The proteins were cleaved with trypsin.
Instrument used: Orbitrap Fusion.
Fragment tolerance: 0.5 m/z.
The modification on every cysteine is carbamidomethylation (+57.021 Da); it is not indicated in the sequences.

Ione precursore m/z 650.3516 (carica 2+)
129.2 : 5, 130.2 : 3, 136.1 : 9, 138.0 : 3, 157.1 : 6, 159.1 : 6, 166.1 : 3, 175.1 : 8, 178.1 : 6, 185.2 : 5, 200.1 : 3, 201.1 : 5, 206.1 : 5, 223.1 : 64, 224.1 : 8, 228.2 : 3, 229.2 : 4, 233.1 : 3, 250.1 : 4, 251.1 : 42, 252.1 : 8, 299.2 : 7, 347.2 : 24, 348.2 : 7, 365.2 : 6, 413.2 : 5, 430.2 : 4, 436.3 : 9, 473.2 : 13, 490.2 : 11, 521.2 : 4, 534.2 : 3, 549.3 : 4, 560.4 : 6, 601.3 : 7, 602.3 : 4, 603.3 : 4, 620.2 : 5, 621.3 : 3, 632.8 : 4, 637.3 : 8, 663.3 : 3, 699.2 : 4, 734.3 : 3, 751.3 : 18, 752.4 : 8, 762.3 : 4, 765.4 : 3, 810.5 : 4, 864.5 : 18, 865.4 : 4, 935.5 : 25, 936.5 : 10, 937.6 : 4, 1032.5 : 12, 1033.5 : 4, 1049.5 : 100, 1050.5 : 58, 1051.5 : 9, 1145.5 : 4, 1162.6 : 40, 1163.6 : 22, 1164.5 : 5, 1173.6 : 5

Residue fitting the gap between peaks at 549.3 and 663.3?
The interval measures 114.0 and matches asparagine (N), residue mass 114.0.

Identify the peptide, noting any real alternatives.
  HLNALNFPFAR | 99%

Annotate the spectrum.
ion	m/z
y9	1049.5
a2	223.1
y9 iso1	1050.5
b2	251.1
y10	1162.6
y8	935.5
b3-H2O	347.2
y10 iso1	1163.6
y7	864.5
y6	751.3
y4-NH3	473.2
y9-NH3	1032.5
y4	490.2
y8 iso1	936.5
b4	436.3
y5	637.3
y1	175.1
y6 iso1	752.4
b3	365.2
y1-H2O	157.1
y5-NH3	620.2
b5	549.3
y7 iso1	865.4
y10-NH3	1145.5
a5	521.2
y9-NH3 iso1	1033.5
b7	810.5
b6	663.3
y6-NH3	734.3
b2-H2O	233.1
y2-H2O	228.2

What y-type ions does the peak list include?
y1, y4, y5, y6, y7, y8, y9 and y10.

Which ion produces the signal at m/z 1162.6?
That's y10 at m/z 1162.6, in other words the last 10 residues (LNALNFPFAR), charge 1+.

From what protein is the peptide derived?
Histidine--tRNA ligase (hisS, Q117Y8), residues 110 to 120.

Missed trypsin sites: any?
None present.